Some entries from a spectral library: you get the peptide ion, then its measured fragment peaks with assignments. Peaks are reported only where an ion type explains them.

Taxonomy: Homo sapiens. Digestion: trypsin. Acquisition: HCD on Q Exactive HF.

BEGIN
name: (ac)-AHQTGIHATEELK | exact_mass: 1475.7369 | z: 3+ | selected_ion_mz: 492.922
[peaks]
129.102 (818) <y_1-H2O>
130.086 (637) <y_1-NH3>
147.113 (999) <y_1>
251.114 (351) <b_2>
260.197 (484) <y_2>
394.196 (338) <b_7(2+)>
414.217 (265) <y_7(2+)>
537.240 (397) <b_5>
619.331 (234) <y_5>
650.328 (346) <b_6>
690.364 (446) <y_6>
END
P(correct): 99%

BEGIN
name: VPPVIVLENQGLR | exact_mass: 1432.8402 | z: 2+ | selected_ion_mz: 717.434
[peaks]
169.133 (514) <a_2>
175.121 (223) <y_1>
197.128 (396) <b_2>
288.203 (103) <y_2>
294.181 (198) <b_3>
407.267 (118) <internal-PPVI>
667.893 (999) <y_12(2+)>
928.519 (334) <y_8>
1041.606 (250) <y_9>
1237.727 (832) <y_11>
END
P(correct): 99%